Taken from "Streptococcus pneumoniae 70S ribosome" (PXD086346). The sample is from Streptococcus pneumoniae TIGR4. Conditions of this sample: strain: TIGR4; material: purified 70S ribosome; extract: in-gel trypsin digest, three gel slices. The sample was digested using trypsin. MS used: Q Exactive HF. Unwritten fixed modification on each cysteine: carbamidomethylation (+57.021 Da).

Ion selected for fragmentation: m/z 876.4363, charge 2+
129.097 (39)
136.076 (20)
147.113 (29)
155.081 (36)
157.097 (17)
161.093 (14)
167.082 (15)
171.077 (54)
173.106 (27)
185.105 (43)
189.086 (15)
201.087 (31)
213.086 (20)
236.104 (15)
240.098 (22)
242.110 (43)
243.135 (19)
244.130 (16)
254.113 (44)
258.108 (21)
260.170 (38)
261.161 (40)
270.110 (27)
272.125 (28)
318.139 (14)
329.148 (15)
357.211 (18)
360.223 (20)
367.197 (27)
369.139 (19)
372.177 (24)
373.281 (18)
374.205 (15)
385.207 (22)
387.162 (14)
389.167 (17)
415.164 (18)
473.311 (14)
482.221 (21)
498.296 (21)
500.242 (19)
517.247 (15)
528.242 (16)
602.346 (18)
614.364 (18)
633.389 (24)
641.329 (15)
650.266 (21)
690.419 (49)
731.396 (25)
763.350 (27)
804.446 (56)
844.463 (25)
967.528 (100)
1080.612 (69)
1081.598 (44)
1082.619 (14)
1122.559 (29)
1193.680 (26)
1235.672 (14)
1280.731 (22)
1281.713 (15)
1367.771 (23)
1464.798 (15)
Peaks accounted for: y1 +K = 147.113, y3 +VN = 360.223, y4 +L = 473.311, y5 +E = 602.346, y6 +E = 731.396, y7 +L = 844.463, y9 +DY = 1122.559, y10 +I = 1235.672, b2 +TS = 189.086, b4 +AE = 389.167, y2-NH3 = 244.130, b2-H2O = 171.077, b3-H2O = 242.110, a2 = 161.093, AEQ internal = 329.148, LEE internal = 372.177, imm. Y = 136.076
Rank 1: TSAEQIDYLEELVNK
Confidence: almost certain
Mods: none
Monoisotopic mass: 1750.8625 Da
Bonds covered: 10 of 14
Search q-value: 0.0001
Measured neutral mass: 1750.858 Da
Further peaks fit a co-eluting peptide: ATDPSSLLYNGPYLLK, charge 2, m/z 876.47; its peaks: y3 = 373.281, y6 = 690.419, y8 = 967.528, y9 = 1080.612, y11 = 1280.731